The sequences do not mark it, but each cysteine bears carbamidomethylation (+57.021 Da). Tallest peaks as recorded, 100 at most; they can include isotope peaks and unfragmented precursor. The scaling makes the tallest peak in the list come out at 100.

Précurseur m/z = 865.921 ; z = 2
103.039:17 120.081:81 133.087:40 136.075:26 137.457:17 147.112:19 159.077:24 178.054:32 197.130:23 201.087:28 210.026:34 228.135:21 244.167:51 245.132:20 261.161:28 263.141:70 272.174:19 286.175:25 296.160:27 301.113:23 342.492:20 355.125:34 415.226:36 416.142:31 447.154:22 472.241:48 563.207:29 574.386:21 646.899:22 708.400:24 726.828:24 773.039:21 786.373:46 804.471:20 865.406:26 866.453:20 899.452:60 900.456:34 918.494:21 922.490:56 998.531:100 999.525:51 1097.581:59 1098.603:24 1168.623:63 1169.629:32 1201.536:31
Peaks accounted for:
m/z 147.112: y1
m/z 244.167: y2
m/z 415.226: y4
m/z 786.373: y7
m/z 899.452: y8
m/z 998.531: y9
m/z 1097.581: y10
m/z 1168.623: y11
m/z 563.207: b5
m/z 301.113: int(DNA)
m/z 416.142: int(DDNA)
m/z 120.081: immonium F
m/z 900.456: y8 isotope
m/z 1169.629: y11 isotope
Top hit: FDDNAAVVINQEGNPK, confident
Modified residues: none
Backbone bonds with an ion: 8 of 15
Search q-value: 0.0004
Protein's organism: Marchantia polymorpha
Order not fixed by the main ion series: F1-A5, N10-E12, G13-N14

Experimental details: organism=Marchantia polymorpha. The study sets up miniTurbo-based proximity biotin labelling in the liverwort Marchantia polymorpha, using the plasma membrane SNARE proteins MpSYP12A and MpSYP13B as baits. Streptavidin pulldowns are compared with a Myc co-immunoprecipitation approach to identify candidate interactors of each SNARE. Cleavage enzyme: trypsin. The measurements used Q Exactive as the mass spectrometer and HCD for fragmentation.